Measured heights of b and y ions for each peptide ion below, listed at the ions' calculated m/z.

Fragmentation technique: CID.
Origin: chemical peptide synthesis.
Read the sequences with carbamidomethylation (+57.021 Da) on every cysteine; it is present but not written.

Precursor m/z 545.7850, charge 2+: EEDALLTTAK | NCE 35
(218.150,2) <y2>
(259.092,3) <b2>
(319.198,16) <y3>
(374.119,1) <b3>
(416.742,1) <y8^2>
(420.245,78) <y4>
(445.157,1) <b4>
(481.264,1) <y9^2>
(533.329,100) <y5>
(558.241,2) <b5>
(646.413,38) <y6>
(671.325,4) <b6>
(717.451,4) <y7>
(772.372,1) <b7>
(832.477,11) <y8>
(944.457,1) <b9>

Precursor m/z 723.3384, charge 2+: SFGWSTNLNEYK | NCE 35
(235.108,4) <b2>
(292.129,11) <b3>
(310.176,14) <y2>
(439.219,7) <y3>
(441.222,2) <y7^2>
(478.208,20) <b4>
(553.262,36) <y4>
(565.241,12) <b5>
(577.777,20) <y9^2>
(606.288,82) <y10^2>
(666.288,22) <b6>
(666.346,22) <y5>
(679.822,21) <y11^2>
(780.331,42) <b7>
(780.389,42) <y6>
(881.436,48) <y7>
(893.415,12) <b8>
(968.468,100) <y8>
(1007.458,4) <b9>
(1136.501,14) <b10>
(1154.548,10) <y9>
(1211.569,34) <y10>
(1299.564,8) <b11>
(1358.638,1) <y11>

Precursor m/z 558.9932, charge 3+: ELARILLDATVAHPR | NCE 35
(175.119,4) <y1>
(205.119,4) <y3^2>
(240.638,6) <y4^2>
(243.134,1) <b2>
(272.172,25) <y2>
(290.172,10) <y5^2>
(292.182,1) <b5^2>
(314.171,1) <b3>
(340.696,12) <y6^2>
(348.724,2) <b6^2>
(376.214,24) <y7^2>
(405.266,2) <b7^2>
(409.231,44) <y3>
(433.728,7) <y8^2>
(462.779,6) <b8^2>
(470.272,3) <b4>
(480.268,100) <y4>
(490.270,5) <y9^2>
(498.298,9) <b9^2>
(548.822,6) <b10^2>
(579.336,47) <y5>
(583.356,4) <b5>
(598.356,2) <b11^2>
(603.354,1) <y11^2>
(633.874,5) <b12^2>
(680.384,34) <y6>
(681.404,11) <y12^2>
(696.440,13) <b6>
(702.404,15) <b13^2>
(716.923,8) <y13^2>
(750.930,1) <b14^2>
(751.421,9) <y7>
(773.465,2) <y14^2>
(809.524,12) <b7>
(866.448,12) <y8>
(924.551,24) <b8>
(979.532,3) <y9>
(995.588,12) <b9>
(1092.616,1) <y10>
(1096.636,10) <b10>
(1195.704,3) <b11>
(1205.700,1) <y11>
(1266.742,5) <b12>

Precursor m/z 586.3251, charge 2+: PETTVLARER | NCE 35
(175.119,10) <y1>
(227.103,10) <b2>
(304.162,5) <y2>
(328.150,9) <b3>
(372.230,3) <y6^2>
(422.754,7) <y7^2>
(429.198,5) <b4>
(434.748,1) <b8^2>
(460.263,3) <y3>
(473.277,100) <y8^2>
(499.269,2) <b9^2>
(528.266,8) <b5>
(531.300,9) <y4>
(537.799,7) <y9^2>
(641.350,2) <b6>
(644.384,12) <y5>
(712.388,1) <b7>
(743.452,6) <y6>
(844.500,3) <y7>
(868.489,5) <b8>
(945.548,3) <y8>
(997.531,28) <b9>
(1074.590,1) <y9>

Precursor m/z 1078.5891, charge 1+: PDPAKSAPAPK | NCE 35
(315.203,1) <y3>
(381.177,1) <b4>
(412.255,4) <y4>
(483.293,2) <y5>
(509.272,2) <b5>
(570.325,4) <y6>
(596.304,1) <b6>
(667.341,5) <b7>
(698.420,2) <y7>
(764.394,1) <b8>
(769.457,1) <y8>
(835.431,6) <b9>
(866.509,100) <y9>
(932.484,1) <b10>
(981.536,1) <y10>

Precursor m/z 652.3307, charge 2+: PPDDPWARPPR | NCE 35
(195.113,1) <b2>
(272.172,1) <y2>
(310.140,3) <b3>
(369.224,7) <y3>
(391.725,1) <y6^2>
(425.167,43) <b4>
(440.251,100) <y7^2>
(468.222,1) <b8^2>
(497.764,26) <y8^2>
(522.219,3) <b5>
(525.326,2) <y4>
(555.278,11) <y9^2>
(565.275,2) <b10^2>
(596.363,3) <y5>
(603.804,5) <y10^2>
(708.299,1) <b6>
(779.336,1) <b7>
(782.442,1) <y6>
(879.495,35) <y7>
(935.437,4) <b8>
(994.522,3) <y8>
(1032.490,1) <b9>
(1109.549,1) <y9>
(1129.542,1) <b10>

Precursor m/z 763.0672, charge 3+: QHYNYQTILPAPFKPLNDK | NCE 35
(245.137,1) <y4^2>
(262.140,1) <y2>
(266.125,3) <b2>
(272.119,1) <b4^2>
(376.183,5) <y3>
(429.188,5) <b3>
(431.245,3) <y7^2>
(468.204,3) <b7^2>
(479.771,33) <y8^2>
(489.267,2) <y4>
(543.231,1) <b4>
(563.816,87) <y10^2>
(581.288,5) <b9^2>
(586.320,15) <y5>
(620.358,47) <y11^2>
(629.814,4) <b10^2>
(665.333,6) <b11^2>
(676.900,15) <y12^2>
(713.859,8) <b12^2>
(714.414,8) <y6>
(727.424,19) <y13^2>
(787.394,3) <b13^2>
(791.454,21) <y14^2>
(834.353,3) <b6>
(851.441,5) <b14^2>
(861.483,4) <y7>
(872.985,30) <y15^2>
(930.007,36) <y16^2>
(935.401,3) <b7>
(956.509,7) <b16^2>
(958.536,39) <y8>
(1011.538,79) <y17^2>
(1013.531,29) <b17^2>
(1029.573,13) <y9>
(1048.485,6) <b8>
(1071.044,5) <b18^2>
(1126.625,100) <y10>
(1161.569,3) <b9>
(1239.710,9) <y11>
(1329.659,1) <b11>
(1352.794,2) <y12>
(1426.711,1) <b12>
(1453.841,1) <y13>

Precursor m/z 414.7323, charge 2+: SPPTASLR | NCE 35
(175.119,1) <y1>
(185.092,24) <b2>
(274.164,1) <y5^2>
(282.145,2) <b3>
(288.203,1) <y2>
(322.690,39) <y6^2>
(371.216,17) <y7^2>
(375.235,3) <y3>
(383.193,2) <b4>
(446.272,4) <y4>
(454.230,2) <b5>
(541.262,1) <b6>
(547.320,7) <y5>
(644.373,100) <y6>
(654.346,1) <b7>
(741.425,1) <y7>

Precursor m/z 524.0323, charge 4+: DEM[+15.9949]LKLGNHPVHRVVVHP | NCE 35
(226.137,1) <y4^2>
(236.150,1) <y6^3>
(245.077,4) <b2>
(253.130,1) <y2>
(281.836,1) <y7^3>
(314.859,1) <y8^3>
(317.149,1) <b5^2>
(347.210,8) <y9^3>
(352.171,1) <b9^3>
(352.198,1) <y3>
(353.722,1) <y6^2>
(384.522,1) <b10^3>
(392.112,5) <b3>
(392.896,6) <y10^3>
(402.202,7) <b7^2>
(422.251,3) <y7^2>
(430.911,1) <y11^3>
(449.918,4) <y12^3>
(451.266,2) <y4>
(459.223,3) <b8^2>
(463.231,44) <b12^3>
(471.785,9) <y8^2>
(487.613,11) <y13^3>
(505.196,8) <b4>
(515.265,28) <b13^3>
(520.312,1) <y9^2>
(530.311,1) <y14^3>
(550.335,2) <y5>
(568.006,13) <y15^3>
(576.279,2) <b10^2>
(581.310,3) <b15^3>
(588.841,4) <y10^2>
(614.333,14) <b16^3>
(617.017,22) <y16^3>
(625.814,3) <b11^2>
(633.291,4) <b5>
(660.032,100) <y17^3>
(674.373,2) <y12^2>
(694.343,1) <b12^2>
(706.436,1) <y6>
(730.915,3) <y13^2>
(746.375,3) <b6>
(772.394,1) <b13^2>
(794.963,2) <y14^2>
(803.397,2) <b7>
(821.928,1) <b14^2>
(843.495,1) <y7>
(851.505,1) <y15^2>
(871.462,1) <b15^2>
(917.440,2) <b8>
(920.996,19) <b16^2>
(942.563,1) <y8>
(1039.616,1) <y9>
(1054.499,2) <b9>

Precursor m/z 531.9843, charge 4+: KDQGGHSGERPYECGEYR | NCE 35
(169.595,1) <y2^2>
(175.119,3) <y1>
(208.435,1) <b6^3>
(215.108,1) <b4^2>
(234.116,1) <y3^2>
(237.445,1) <b7^3>
(244.129,4) <b2>
(256.453,1) <b8^3>
(262.627,1) <y4^2>
(312.148,17) <b6^2>
(338.182,65) <y2>
(342.642,3) <y5^2>
(351.500,1) <b10^3>
(355.664,7) <b7^2>
(372.188,1) <b3>
(384.175,1) <b8^2>
(407.163,1) <y6^2>
(429.209,1) <b4>
(453.531,3) <y10^3>
(467.225,6) <y3>
(481.220,9) <b13^3>
(486.231,5) <b5>
(488.695,3) <y7^2>
(501.549,5) <y12^3>
(526.747,1) <b10^2>
(537.221,2) <y8^2>
(547.235,10) <y13^3>
(553.571,4) <b15^3>
(566.243,3) <y14^3>
(585.250,25) <y15^3>
(596.585,20) <b16^3>
(615.272,4) <y9^2>
(623.290,13) <b6>
(627.936,11) <y16^3>
(650.939,1) <b17^3>
(656.805,3) <b12^2>
(666.278,65) <y17^3>
(679.793,7) <y10^2>
(684.277,10) <y5>
(708.304,43) <y11^2>
(721.326,5) <b13^2>
(751.820,100) <y12^2>
(801.342,3) <b14^2>
(813.320,3) <y6>
(820.350,5) <y13^2>
(829.852,13) <b15^2>
(848.860,2) <y14^2>
(877.371,12) <y15^2>
(894.374,2) <b16^2>
(896.386,1) <b9>
(941.400,1) <y16^2>
(976.383,1) <y7>
(998.914,1) <y17^2>
(1052.487,1) <b10>
(1073.436,2) <y8>
(1149.540,1) <b11>
(1229.537,1) <y9>
(1415.601,1) <y11>
(1502.633,1) <y12>

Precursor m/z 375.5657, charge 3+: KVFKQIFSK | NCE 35
(114.589,1) <b2^2>
(117.576,1) <y2^2>
(147.113,4) <y1>
(228.171,1) <b2>
(234.145,9) <y2>
(247.652,2) <y4^2>
(316.200,1) <b5^2>
(372.742,1) <b6^2>
(375.729,3) <y6^2>
(381.213,20) <y3>
(446.276,2) <b7^2>
(494.297,21) <y4>
(498.797,100) <y8^2>
(503.334,16) <b4>
(622.356,9) <y5>
(631.393,1) <b5>
(744.477,1) <b6>
(750.451,5) <y6>
(891.545,1) <b7>
(897.519,1) <y7>

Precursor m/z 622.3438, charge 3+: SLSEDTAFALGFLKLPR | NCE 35
(175.119,1) <y1>
(193.132,1) <y3^2>
(201.123,3) <b2>
(257.179,1) <y4^2>
(272.172,1) <y2>
(288.155,1) <b3>
(385.256,1) <y3>
(387.255,1) <y6^2>
(415.766,1) <y7^2>
(417.198,1) <b4>
(472.308,1) <y8^2>
(507.827,1) <y9^2>
(513.351,1) <y4>
(532.225,1) <b5>
(581.361,4) <y10^2>
(616.879,1) <y11^2>
(626.435,1) <y5>
(633.273,1) <b6>
(667.403,5) <y12^2>
(704.310,1) <b7>
(724.917,10) <y13^2>
(773.503,1) <y6>
(789.438,9) <y14^2>
(797.430,1) <b15^2>
(830.525,1) <y7>
(832.954,100) <y15^2>
(845.956,1) <b16^2>
(851.378,1) <b8>
(889.496,1) <y16^2>
(922.415,1) <b9>
(943.609,1) <y8>
(1014.646,1) <y9>
(1035.499,1) <b10>
(1092.521,1) <b11>
(1161.714,1) <y10>
(1239.589,1) <b12>
(1352.673,1) <b13>

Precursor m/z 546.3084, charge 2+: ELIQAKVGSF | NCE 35
(166.086,10) <y1>
(243.134,27) <b2>
(253.118,8) <y2>
(269.155,1) <y5^2>
(310.140,27) <y3>
(342.208,1) <b6^2>
(356.218,16) <b3>
(368.703,26) <y7^2>
(409.208,18) <y4>
(420.253,1) <b8^2>
(425.245,77) <y8^2>
(463.769,5) <b9^2>
(481.787,4) <y9^2>
(484.277,10) <b4>
(537.303,95) <y5>
(555.314,10) <b5>
(608.340,100) <y6>
(683.409,5) <b6>
(736.399,81) <y7>
(782.477,7) <b7>
(839.499,4) <b8>
(849.483,28) <y8>
(926.531,7) <b9>
(962.567,1) <y9>

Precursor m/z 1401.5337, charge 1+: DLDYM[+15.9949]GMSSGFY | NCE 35
(507.209,1) <b4>
(560.235,1) <y5>
(654.244,1) <b5>
(691.276,1) <y6>
(711.265,4) <b6>
(748.297,4) <y7>
(842.306,28) <b7>
(895.332,12) <y8>
(929.338,14) <b8>
(1016.370,15) <b9>
(1058.396,11) <y9>
(1073.391,14) <b10>
(1173.423,6) <y10>
(1220.460,100) <b11>
(1286.507,1) <y11>